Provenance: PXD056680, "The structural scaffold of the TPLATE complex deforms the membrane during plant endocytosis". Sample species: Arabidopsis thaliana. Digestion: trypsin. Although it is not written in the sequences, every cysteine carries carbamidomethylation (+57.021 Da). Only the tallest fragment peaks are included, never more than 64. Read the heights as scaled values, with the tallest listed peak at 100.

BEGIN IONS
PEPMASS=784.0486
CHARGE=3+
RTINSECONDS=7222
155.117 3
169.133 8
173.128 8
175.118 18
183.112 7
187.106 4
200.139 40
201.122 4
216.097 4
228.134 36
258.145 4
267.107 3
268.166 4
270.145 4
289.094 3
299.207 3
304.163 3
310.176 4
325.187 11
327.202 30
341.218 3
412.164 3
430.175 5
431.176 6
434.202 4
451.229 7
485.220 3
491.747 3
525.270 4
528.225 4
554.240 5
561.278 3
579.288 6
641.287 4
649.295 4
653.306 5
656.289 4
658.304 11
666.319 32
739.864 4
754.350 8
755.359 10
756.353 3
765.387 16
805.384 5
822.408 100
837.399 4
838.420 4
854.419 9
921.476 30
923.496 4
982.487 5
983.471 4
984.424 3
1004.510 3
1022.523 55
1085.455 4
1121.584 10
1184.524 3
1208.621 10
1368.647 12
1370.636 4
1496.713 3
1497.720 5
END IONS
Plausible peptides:
1. NLVSQ(deam)DPVQCSVTVGVSQFER 95%
Mods: deamidation on Q5 | Elemental formula: C99H160N28O36S | Theoretical neutral mass: 2349.1271 Da | Error: -1.3 ppm | Matched intensity: 84% | Bonds covered: 17 of 20 | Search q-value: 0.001 | Observed mass: 2349.124 Da | Order not shown by the fragments: N1-L2, S4-D6
Fragment assignments:
- y7, 822.408
- y9, 1022.523
- a2, 200.139
- b2, 228.134
- y5, 666.319
- y8, 921.476
- b3, 327.202
- y1, 175.118
- y6, 765.387
- y12, 1368.647
- int(PVQ), 325.187
- b6, 658.304
- y11, 1208.621
- b7, 755.359
- y10, 1121.584
- b8, 854.419
- int(VT-CO), 173.128
- int(VT-H2O), 183.112
- y3, 451.229
- int(VSQ(deam)D), 431.176
- y4, 579.288
- b9, 982.487
- y7-NH3, 805.384
- y13 iso1, 1497.720
- int(VT), 201.122
- int(TVG), 258.145
- y5-NH3, 649.295
- b5-H2O, 525.270
- b8-NH3, 837.399
- b3-NH3, 310.176
- int(VS), 187.106
- int(SQ), 216.097
- y3-NH3, 434.202
- y9-H2O, 1004.510
- a3, 299.207
- y13, 1496.713
- y4-H2O, 561.278
- y2, 304.163
- int(QC), 289.094